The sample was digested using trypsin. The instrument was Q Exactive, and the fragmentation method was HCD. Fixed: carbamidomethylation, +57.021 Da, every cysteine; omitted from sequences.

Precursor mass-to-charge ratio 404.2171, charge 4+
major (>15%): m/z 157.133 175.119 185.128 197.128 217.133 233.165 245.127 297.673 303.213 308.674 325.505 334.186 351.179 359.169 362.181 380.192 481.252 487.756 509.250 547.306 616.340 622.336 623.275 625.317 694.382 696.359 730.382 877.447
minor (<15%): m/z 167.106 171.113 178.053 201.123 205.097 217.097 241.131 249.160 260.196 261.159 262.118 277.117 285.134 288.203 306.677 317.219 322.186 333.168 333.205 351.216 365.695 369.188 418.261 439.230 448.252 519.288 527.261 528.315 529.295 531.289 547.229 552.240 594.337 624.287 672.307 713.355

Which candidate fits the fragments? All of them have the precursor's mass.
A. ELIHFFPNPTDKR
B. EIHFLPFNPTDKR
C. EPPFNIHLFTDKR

The peptide is EIHFLPFNPTDKR (B). b and y ions with a match: 9 for A, 13 for B and 4 for C.

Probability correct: 99%
Ion assignments:
  175.119 y1
  303.213 y2
  519.288 y4
  616.340 y5
  308.674 y5++
  730.382 y6
  365.695 y6++
  877.447 y7
  439.230 y7++
  487.756 y8++
  325.505 y8+++
  380.192 b3
  527.261 b4
  713.355 y6-NH3
  362.181 b3-H2O
  509.250 b4-H2O
  622.336 b5-H2O
  217.133 internal PF-CO
  233.165 internal FL-CO
  245.127 internal PF
  261.159 internal FL
  262.118 internal FN
  285.134 internal HF
  359.169 internal PFN